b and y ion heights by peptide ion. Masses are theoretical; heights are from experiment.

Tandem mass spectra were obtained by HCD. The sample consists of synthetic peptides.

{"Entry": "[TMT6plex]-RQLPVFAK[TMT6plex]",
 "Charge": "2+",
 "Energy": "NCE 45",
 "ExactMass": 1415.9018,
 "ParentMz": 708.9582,
 "peak_list": [[386.271, 100, "b1"], [376.276, 81, "y1"], [790.502, 71, "y5"], [447.313, 50, "y2"], [594.381, 50, "y3"], [514.330, 29, "b2"], [627.414, 13, "b3"], [693.450, 12, "y4"], [903.586, 10, "y6"], [970.604, 10, "b6"], [362.737, 8, "b4++"], [823.535, 8, "b5"], [412.271, 6, "b5++"], [1041.641, 6, "b7"], [1031.645, 4, "y7"], [485.805, 2, "b6++"], [724.467, 2, "b4"]]}

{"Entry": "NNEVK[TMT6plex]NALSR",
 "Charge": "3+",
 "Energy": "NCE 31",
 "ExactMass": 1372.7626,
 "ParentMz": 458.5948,
 "peak_list": [[459.290, 100, "y6++"], [508.824, 82, "y7++"], [573.346, 61, "y8++"], [560.315, 43, "y5"], [375.235, 31, "y3"], [175.119, 30, "y1"], [229.093, 23, "b2"], [630.367, 20, "y9++"], [446.272, 19, "y4"], [358.136, 17, "b3"], [262.151, 11, "y2"], [600.333, 2, "b9++"]]}

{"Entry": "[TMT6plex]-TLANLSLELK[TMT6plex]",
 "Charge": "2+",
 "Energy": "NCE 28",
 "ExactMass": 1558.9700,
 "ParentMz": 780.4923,
 "peak_list": [[376.276, 100, "y1"], [489.360, 92, "y2"], [818.518, 78, "y5"], [742.466, 72, "b5"], [1071.625, 71, "b8"], [444.302, 59, "b2"], [515.339, 59, "b3"], [629.382, 49, "b4"], [331.218, 48, "b1"], [1116.683, 43, "y8"], [829.498, 42, "b6"], [1045.646, 42, "y7"], [731.486, 41, "y4"], [1184.709, 35, "b9"], [1229.767, 33, "y9"], [618.402, 29, "y3"], [931.603, 22, "y6"], [942.582, 17, "b7"]]}

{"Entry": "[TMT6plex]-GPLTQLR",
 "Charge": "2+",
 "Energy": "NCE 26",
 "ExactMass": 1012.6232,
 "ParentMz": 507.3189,
 "peak_list": [[175.119, 100, "y1"], [726.435, 90, "b5"], [839.519, 65, "b6"], [727.446, 56, "y6"], [598.376, 36, "b4"], [497.328, 34, "b3"], [287.192, 27, "b1"], [288.203, 6, "y2"], [517.309, 6, "y4"], [416.262, 4, "y3"]]}

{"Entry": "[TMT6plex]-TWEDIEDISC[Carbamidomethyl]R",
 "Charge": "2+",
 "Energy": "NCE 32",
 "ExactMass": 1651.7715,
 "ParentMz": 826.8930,
 "peak_list": [[535.266, 100, "y4"], [1118.520, 83, "b7"], [761.367, 66, "b4"], [892.419, 50, "y7"], [331.218, 33, "b1"], [1322.568, 27, "y10"], [175.119, 23, "y1"], [650.293, 20, "y5"], [1007.446, 20, "y8"], [646.340, 18, "b3"], [1003.493, 17, "b6"], [874.451, 16, "b5"], [1136.489, 14, "y9"], [1231.604, 12, "b8"], [517.297, 11, "b2"], [422.182, 10, "y3"], [1478.667, 8, "b10"], [779.335, 6, "y6"], [1318.636, 6, "b9"], [335.150, 5, "y2"]]}

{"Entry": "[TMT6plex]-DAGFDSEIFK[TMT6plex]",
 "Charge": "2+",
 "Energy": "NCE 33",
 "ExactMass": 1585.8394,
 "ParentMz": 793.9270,
 "peak_list": [[735.351, 100, "b5"], [852.503, 75, "y5"], [345.197, 65, "b1"], [376.276, 57, "y1"], [523.344, 55, "y2"], [951.426, 43, "b7"], [636.428, 31, "y3"], [1064.510, 29, "b8"], [416.234, 28, "b2"], [1242.657, 24, "y9"], [473.256, 21, "b3"], [1171.620, 18, "y8"], [620.324, 16, "b4"], [967.530, 15, "y6"], [1211.578, 15, "b9"], [822.383, 11, "b6"], [765.471, 9, "y4"], [1114.598, 7, "y7"]]}

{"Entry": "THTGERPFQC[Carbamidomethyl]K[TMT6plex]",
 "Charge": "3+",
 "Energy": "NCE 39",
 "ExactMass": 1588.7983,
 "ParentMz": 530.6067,
 "peak_list": [[676.353, 100, "y9++"], [239.114, 41, "b2"], [625.829, 37, "y8++"], [908.486, 8, "y5"], [536.306, 6, "y2"], [376.276, 5, "y1"], [532.797, 4, "y6++"], [664.365, 3, "y3"], [340.162, 2, "b3"], [454.747, 2, "y5++"], [597.319, 1, "y7++"], [811.433, 1, "y4"]]}

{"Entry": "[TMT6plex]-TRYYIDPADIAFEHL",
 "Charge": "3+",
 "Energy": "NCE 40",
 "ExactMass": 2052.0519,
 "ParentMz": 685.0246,
 "peak_list": [[521.282, 100, "b6++"], [662.840, 94, "b9++"], [269.161, 25, "y2"], [719.382, 13, "b10++"], [1041.557, 13, "b6"], [754.901, 10, "b11++"], [1324.673, 7, "b9"], [244.163, 4, "b2++"], [407.226, 4, "b4++"], [463.768, 4, "b5++"], [487.319, 4, "b2"], [569.808, 4, "b7++"], [398.203, 3, "y3"], [813.446, 3, "b4"], [325.695, 2, "b3++"], [545.272, 2, "y4"], [616.309, 2, "y5"], [926.530, 2, "b5"], [331.218, 1, "b1"], [650.382, 1, "b3"], [828.435, 1, "b12++"]]}

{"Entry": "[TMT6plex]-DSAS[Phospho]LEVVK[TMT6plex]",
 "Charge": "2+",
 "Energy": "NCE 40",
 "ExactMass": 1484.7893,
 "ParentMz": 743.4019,
 "peak_list": [[376.276, 100, "y1"], [345.197, 55, "b1"], [475.344, 35, "y2"], [432.229, 28, "b2"], [574.413, 25, "y3"], [503.266, 20, "b3"], [816.539, 9, "y5"]]}